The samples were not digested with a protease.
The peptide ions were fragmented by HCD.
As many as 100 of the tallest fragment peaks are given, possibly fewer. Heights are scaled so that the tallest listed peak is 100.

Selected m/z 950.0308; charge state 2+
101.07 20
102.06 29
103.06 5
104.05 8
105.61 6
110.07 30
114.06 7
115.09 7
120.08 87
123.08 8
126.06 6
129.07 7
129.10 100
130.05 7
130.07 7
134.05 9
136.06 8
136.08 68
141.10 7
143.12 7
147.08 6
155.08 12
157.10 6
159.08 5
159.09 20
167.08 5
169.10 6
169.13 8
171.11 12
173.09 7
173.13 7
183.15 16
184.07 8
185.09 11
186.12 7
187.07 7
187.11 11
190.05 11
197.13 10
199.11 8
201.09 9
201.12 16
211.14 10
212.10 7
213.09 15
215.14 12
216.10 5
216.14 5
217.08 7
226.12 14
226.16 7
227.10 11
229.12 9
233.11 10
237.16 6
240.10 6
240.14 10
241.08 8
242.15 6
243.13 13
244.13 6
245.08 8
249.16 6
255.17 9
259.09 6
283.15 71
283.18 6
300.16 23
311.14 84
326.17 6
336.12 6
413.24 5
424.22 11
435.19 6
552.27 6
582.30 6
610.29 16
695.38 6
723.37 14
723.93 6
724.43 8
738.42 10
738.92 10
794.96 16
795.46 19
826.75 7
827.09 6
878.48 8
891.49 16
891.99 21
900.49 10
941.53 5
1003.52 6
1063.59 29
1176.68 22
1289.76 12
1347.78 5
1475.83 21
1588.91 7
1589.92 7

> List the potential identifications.
FYIGEIIGKRGIVGYDV, 99%

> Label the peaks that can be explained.
y2 233.11, y5 552.27, y8 878.48, y10 1063.59, y11 1176.68, y12 1289.76, y14 1475.83, y14(2+) 738.42, y15 1588.91, y15(2+) 794.96, b2 311.14, b3 424.22, b5 610.29, b6 723.37, b12 1347.78, b13(2+) 723.93, b16(2+) 891.49, y4-H2O 435.19, a2 283.15, a5 582.30, a6 695.38, internal IGE 300.16, internal GYD 336.12, internal IGEI 413.24, immonium E 102.06, immonium F 120.08, immonium Y 136.08, b13(2+) M+1 724.43, y14(2+) M+1 738.92, y15(2+) M+1 795.46, b16(2+) M+1 891.99, y15 M+1 1589.92